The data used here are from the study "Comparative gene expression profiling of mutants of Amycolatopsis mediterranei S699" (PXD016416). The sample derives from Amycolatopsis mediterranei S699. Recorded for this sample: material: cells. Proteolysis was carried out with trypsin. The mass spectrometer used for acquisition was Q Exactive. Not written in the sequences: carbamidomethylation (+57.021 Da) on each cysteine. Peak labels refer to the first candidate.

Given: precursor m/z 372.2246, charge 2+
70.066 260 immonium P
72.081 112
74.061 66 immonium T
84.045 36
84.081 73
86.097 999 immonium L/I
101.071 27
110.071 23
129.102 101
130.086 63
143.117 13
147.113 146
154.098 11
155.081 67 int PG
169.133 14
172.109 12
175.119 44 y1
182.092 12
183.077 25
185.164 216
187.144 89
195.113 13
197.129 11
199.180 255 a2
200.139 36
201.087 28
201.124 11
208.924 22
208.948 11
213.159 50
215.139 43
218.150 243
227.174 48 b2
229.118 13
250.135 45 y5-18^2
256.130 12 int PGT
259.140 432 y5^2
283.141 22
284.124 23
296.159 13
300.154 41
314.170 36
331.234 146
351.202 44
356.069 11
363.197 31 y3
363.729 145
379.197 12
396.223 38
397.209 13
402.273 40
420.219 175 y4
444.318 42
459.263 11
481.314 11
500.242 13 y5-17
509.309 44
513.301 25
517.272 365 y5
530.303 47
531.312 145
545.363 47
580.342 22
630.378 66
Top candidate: LLPGTSR
Chance of being right: 75%
Other candidates: something else (25%)
Precursor neutral mass: 742.435 Da
Likely also present: IVEAIAK/2 at m/z 372.24, with 147.113 y1, 213.159 b2, 218.150 y2, 331.234 y3, 402.273 y4, 531.312 y5, 630.378 y6